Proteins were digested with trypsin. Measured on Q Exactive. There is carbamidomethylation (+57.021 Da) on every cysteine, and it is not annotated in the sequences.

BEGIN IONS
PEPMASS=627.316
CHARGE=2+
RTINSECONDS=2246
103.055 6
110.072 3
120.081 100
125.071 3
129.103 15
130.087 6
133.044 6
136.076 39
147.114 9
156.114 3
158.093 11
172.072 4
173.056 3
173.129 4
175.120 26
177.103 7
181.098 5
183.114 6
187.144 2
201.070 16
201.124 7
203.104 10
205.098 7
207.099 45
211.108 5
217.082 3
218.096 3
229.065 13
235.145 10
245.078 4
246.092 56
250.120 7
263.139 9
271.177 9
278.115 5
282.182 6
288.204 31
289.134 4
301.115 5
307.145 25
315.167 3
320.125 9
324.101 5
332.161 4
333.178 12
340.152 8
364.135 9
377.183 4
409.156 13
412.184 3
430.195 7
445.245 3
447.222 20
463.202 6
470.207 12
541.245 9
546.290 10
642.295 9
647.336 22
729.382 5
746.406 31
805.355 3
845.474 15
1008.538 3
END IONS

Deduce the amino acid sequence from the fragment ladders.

In neutral form, the 2+ precursor at m/z 627.316 has a mass of 1252.617 Da.

y ladder (C-terminus first), start = water + proton (19.018):
y1 147.114: +128.096 = K
y? 333.178: +186.064 = a gap that fits W, or A + D, or E + G (order open)
y? 447.222: +114.044 = N
y? 546.290: +99.068 = V
y? 647.336: +101.046 = T
y? 746.406: +99.070 = V
y? 845.474: +99.068 = V
y? 1008.538: +163.064 = Y
Step from the final y ion to the whole peptide (MH+): 245.09 = a gap that fits M + N (order open)

b series, read from the N-terminus, beginning at a proton (1.007):
b2 246.092: +245.085 = a gap that fits M + N (order open)
b3 409.156: +163.064 = Y

So far the sequence reads <gap 245.085>YVVTVN<gap 186.064>K, with masses in place of the unread parts.

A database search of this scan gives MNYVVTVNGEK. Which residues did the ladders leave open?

Gap 245.085 -> MN (245.083)
Gap 186.064 -> GE (186.064)
Calculated mass 1252.612 Da; observed 1252.617 Da.

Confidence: confident, 99%
Fragment annotation: 147.114 y1, 333.178 y3, 447.222 y4, 546.290 y5, 647.336 y6, 746.406 y7, 845.474 y8, 1008.538 y9, 246.092 b2, 409.156 b3, 129.103 y1-H2O, 130.087 y1-NH3, 315.167 y3-H2O, 430.195 y4-NH3, 729.382 y7-NH3, 229.065 b2-NH3, 218.096 a2, 301.115 internal NGE, 377.183 internal NYV, 136.076 imm Y
Probable second peptide in the scan: FGDEYTAYCK (2+, m/z 627.26): 205.098 b2, 307.145 y2, 320.125 b3, 470.207 y3, 541.245 y4, 642.295 y5, 805.355 y6